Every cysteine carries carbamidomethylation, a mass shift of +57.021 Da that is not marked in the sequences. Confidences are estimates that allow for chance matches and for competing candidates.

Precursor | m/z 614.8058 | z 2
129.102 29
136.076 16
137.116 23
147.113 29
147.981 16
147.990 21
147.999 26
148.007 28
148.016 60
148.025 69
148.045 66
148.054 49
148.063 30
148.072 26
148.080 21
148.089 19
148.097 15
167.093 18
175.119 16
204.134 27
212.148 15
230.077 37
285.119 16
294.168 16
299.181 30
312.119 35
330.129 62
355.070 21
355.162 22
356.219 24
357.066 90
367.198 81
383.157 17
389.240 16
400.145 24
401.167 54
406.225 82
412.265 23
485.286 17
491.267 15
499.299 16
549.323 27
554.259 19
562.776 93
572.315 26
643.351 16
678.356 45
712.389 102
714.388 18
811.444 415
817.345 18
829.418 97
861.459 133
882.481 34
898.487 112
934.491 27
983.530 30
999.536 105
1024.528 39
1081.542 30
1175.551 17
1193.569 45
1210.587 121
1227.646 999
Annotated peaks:
mz,ion
212.148,y2
299.181,y3
412.265,y4
549.323,y5
712.389,y6
898.487,y8
999.536,y9
230.077,b2
817.345,b7
137.116,y1-18
491.267,y9-18^2
400.145,b4-18
136.076,immonium Y
Best match: DNTSVYHISGK(+8)
How sure: 99%
Explained intensity: 14%
Cleavages seen: 7 of 10
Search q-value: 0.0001
Protein: Structural maintenance of chromosomes protein 4 (SMC4, Q9NTJ3)
Species: Homo sapiens
Neutral mass: 1227.597 Da

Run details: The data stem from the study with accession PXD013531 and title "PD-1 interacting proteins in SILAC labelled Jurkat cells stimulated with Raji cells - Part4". The specimen is from Homo sapiens. Experimental condition: strain: Jurkat T cells with heavy-labelled Raji B cells; material: PD-1-OST affinity-purified complexes from cell lysate; extract: Strep-Tactin affinity purification. Proteins were proteolysed with trypsin. The spectra were recorded on Orbitrap Fusion Lumos. Fragment m/z values are singly charged equivalents where a charge could be assigned, and as recorded otherwise.